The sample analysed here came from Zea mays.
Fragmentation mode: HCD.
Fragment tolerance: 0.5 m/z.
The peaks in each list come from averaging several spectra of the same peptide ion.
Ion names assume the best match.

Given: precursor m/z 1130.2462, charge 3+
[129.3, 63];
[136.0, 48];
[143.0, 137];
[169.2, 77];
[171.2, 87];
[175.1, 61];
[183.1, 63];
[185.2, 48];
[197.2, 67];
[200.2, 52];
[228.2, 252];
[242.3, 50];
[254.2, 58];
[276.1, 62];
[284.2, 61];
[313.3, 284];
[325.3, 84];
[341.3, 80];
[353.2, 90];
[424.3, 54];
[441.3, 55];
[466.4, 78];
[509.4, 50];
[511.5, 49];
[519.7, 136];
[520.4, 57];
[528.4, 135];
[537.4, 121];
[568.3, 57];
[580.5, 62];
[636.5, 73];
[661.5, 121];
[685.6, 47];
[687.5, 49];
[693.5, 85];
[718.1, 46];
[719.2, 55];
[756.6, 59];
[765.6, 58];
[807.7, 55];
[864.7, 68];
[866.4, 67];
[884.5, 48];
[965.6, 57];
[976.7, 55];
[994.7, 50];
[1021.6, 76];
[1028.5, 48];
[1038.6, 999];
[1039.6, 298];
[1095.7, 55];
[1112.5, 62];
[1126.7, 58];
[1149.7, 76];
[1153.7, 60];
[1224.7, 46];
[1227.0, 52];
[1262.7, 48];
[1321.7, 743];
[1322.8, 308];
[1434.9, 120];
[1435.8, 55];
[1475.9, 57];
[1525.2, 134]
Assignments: y1 (175.1) | y3 (441.3) | y4 (528.4) | y6 (756.6) | y7 (884.5) | y9 (1038.6) | y9(2+) (519.7) | y10 (1153.7) | y12 (1321.7) | y12(2+) (661.5) | y13 (1434.9) | y13(2+) (718.1) | y28(2+) (1525.2) | b2 (171.2) | b3 (228.2) | b4 (341.3) | b6 (537.4) | b8 (693.5) | b11 (976.7) | y3-17 (424.3) | y7-18 (866.4) | y9-17 (1021.6) | a3 (200.2) | a4 (313.3) | a6 (509.4) | y9 iso1 (1039.6) | y12 iso1 (1322.8)
Peptide call: LGGIPVGVIAVETQTMM(ox)QIIPADPGQLDSHER
Estimated confidence: weak
Close rivals: LGGIPVGVIAVETQTM(ox)MQIIPADPGQLDSHER - weak